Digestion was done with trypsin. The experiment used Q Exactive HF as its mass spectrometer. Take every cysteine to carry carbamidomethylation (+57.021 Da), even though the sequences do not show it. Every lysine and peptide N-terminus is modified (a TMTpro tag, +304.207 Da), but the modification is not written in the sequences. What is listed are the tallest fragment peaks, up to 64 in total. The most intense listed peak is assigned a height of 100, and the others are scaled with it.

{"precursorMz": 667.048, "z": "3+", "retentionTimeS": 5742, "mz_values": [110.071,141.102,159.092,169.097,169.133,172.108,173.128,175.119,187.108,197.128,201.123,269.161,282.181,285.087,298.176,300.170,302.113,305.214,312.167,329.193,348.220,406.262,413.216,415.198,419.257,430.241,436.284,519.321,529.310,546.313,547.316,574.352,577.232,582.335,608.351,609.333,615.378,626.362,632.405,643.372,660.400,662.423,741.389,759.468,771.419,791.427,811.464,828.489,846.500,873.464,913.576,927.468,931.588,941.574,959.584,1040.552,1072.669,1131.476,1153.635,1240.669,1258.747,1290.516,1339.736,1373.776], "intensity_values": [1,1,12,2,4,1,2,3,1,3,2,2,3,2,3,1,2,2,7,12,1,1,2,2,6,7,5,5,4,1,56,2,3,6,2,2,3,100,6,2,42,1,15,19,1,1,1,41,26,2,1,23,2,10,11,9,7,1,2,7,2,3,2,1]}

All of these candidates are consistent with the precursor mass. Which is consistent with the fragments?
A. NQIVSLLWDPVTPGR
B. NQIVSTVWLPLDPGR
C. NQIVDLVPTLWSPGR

A, i.e. NQIVSLLWDPVTPGR. b and y ions matched: 20 for A, 10 for B and 8 for C.

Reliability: 99%
Labelled peaks:
175.119 y1+ +R
329.193 y3+ +PG
430.241 y4+ +T
529.310 y5+ +V
626.362 y6+ +P
741.389 y7+ +D
927.468 y8+ +W
1040.552 y9+ +L
1153.635 y10+ +L
1240.669 y11+ +S
1339.736 y12+ +V
419.257 b1+ +N
547.316 b2+ +Q
660.400 b3+ +I
759.468 b4+ +V
846.500 b5+ +S
959.584 b6+ +L
1072.669 b7+ +L
1258.747 b8+ +W
1373.776 b9+ +D
312.167 y3-NH3+
413.216 y4-NH3+
608.351 y6-H2O+
609.333 y6-NH3+
643.372 b3-NH3+
828.489 b5-H2O+
941.574 b6-H2O+
519.321 a2+
632.405 a3+
931.588 a6+
169.097 VS-H2O internal
169.133 PV-CO internal
173.128 SL-CO internal
187.108 VS internal
197.128 PV internal
201.123 SL internal
298.176 PVT internal
300.170 LW internal
302.113 WD internal
415.198 LWD internal
159.092 immonium W
305.214 tag ion